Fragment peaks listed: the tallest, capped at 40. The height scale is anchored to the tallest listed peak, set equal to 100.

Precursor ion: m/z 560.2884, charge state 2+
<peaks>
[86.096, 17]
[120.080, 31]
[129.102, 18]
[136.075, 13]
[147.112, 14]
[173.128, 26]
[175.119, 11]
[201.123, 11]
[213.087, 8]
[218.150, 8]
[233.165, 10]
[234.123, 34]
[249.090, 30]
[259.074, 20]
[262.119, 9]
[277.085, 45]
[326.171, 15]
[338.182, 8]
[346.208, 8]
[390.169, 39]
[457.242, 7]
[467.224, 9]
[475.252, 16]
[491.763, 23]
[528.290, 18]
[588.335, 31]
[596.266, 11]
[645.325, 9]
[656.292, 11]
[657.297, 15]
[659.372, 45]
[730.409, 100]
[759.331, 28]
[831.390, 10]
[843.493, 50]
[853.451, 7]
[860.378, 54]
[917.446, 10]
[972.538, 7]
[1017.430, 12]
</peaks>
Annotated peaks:
86.096: imm L/I
129.102: y1-H2O
147.112: y1
201.123: y2-NH3
213.087: b2-CH4SO
218.150: y2
249.090: a2
259.074: b2-H2O
277.085: b2
326.171: b3-CH4SO
346.208: y3
390.169: b3
457.242: y4-H2O
475.252: y4
528.290: precursor-CH4SO²⁺
588.335: y5
645.325: b6
659.372: y6
730.409: y7
843.493: y8
972.538: y9
Peptide candidates:
1. M[+15.9949]ELAALEQAK (0.99)
Modifications: oxidation on M1
Formula: C47H82N12O17S
Calculated mass: 1118.5642 Da
Mass error: -1.7 ppm
Cleavages seen: 9 of 9
Precursor neutral mass: 1118.562 Da
Order not shown by the fragments: none
Likely co-fragmented peptide: NFTYEEYR [z=2] - y1 175.119, b2 262.119, y2 338.182, y3 467.224, y4 596.266, y5 759.331, y6 860.378

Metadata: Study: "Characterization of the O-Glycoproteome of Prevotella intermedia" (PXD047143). Organism of origin: Prevotella intermedia ATCC 25611 = DSM 20706. Sample details: strain: ATCC 25611. Proteins were cut into peptides with trypsin. Acquisition was done on Orbitrap Fusion Lumos.